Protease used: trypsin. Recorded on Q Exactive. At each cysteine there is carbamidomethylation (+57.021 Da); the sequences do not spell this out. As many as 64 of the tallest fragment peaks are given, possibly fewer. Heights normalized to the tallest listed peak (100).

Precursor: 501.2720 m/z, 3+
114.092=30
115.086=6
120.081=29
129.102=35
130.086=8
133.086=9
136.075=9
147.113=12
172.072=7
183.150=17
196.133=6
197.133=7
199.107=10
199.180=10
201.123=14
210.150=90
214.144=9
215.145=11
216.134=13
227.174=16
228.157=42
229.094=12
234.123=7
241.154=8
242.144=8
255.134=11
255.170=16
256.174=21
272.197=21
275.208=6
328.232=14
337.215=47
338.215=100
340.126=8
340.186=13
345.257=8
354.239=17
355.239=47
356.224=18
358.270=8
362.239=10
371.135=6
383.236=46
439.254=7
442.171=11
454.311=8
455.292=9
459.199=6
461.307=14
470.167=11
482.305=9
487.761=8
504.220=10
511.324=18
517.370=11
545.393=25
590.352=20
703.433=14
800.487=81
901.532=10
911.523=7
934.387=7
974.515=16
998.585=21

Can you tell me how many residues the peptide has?
The peptide has 14 residues.

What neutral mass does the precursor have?
Mass (neutral) 1500.794 Da, computed as (m/z − 1.00728) × 3.

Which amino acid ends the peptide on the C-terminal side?
K, lysine.

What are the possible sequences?
AGNNFPTPLEVSKK
Posterior probability: 99%
Close rivals: -

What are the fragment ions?
800.487 (y7); 129.102 (y1-H2O); 120.081 (imm(F)); 998.585 (y9); 590.352 (y5); 461.307 (y4); 703.433 (y6); 340.186 (internal PLE); 147.113 (y1); 362.239 (y3); 504.220 (b5); 901.532 (y8); 130.086 (y1-NH3); 340.126 (b4-NH3); 439.254 (internal PLEV); 275.208 (y2)

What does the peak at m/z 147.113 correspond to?
The ion at m/z 147.113 is y1, corresponding to the last residue (K), charge 1+.

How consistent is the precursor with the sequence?
Against the calculated m/z of 501.2718, the error is +0.4 ppm.

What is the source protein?
aspartate-semialdehyde dehydrogenase (LOC112282327, A0A7I3ZHY3, Physcomitrium patens), residues 357 to 370.

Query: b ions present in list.
b5.